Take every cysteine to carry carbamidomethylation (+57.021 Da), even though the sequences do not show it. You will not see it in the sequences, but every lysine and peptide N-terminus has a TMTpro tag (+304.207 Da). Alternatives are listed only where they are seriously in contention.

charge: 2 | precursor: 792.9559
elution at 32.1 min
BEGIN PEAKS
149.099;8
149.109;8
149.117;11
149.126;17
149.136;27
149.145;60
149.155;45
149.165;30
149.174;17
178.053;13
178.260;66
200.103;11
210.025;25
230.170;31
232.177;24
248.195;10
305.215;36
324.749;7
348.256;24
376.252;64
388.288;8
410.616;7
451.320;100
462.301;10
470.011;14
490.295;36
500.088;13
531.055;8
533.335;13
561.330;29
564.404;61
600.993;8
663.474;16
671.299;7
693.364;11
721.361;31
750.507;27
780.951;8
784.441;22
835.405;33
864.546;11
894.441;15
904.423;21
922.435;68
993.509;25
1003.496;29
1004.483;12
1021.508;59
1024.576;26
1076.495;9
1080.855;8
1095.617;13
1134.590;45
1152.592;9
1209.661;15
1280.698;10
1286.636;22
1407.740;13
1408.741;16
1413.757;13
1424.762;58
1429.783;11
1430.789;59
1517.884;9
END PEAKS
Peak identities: 451.320 y1 +K | 564.404 y2 +I | 663.474 y3 +V | 750.507 y4 +S | 864.546 y5 +N | 1024.576 y6 +C | 1095.617 y7 +A | 1209.661 y8 +N | 376.252 b1 +A | 490.295 b2 +N | 561.330 b3 +A | 721.361 b4 +C | 835.405 b5 +N | 922.435 b6 +S | 1021.508 b7 +V | 1134.590 b8 +I | 904.423 b6-H2O | 1003.496 b7-H2O | 1004.483 b7-NH3 | 348.256 a1 | 462.301 a2 | 533.335 a3 | 693.364 a4 | 894.441 a6 | 993.509 a7 | 784.441 parent-NH3(2+) | 305.215 intact tag
Sequence: ANACNSVIK
Chance of being right: 0.99
PTMs: only the fixed ones; Matched intensity: 54%; Cleavages seen: 8 of 8

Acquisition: The sample originates from Mus musculus. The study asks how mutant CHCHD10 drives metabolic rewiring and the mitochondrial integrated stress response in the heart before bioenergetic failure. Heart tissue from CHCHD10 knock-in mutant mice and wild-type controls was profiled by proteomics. Experimental condition: material: heart. Proteins were cut into peptides with trypsin. Recorded with HCD fragmentation (instrument: Orbitrap Fusion Lumos).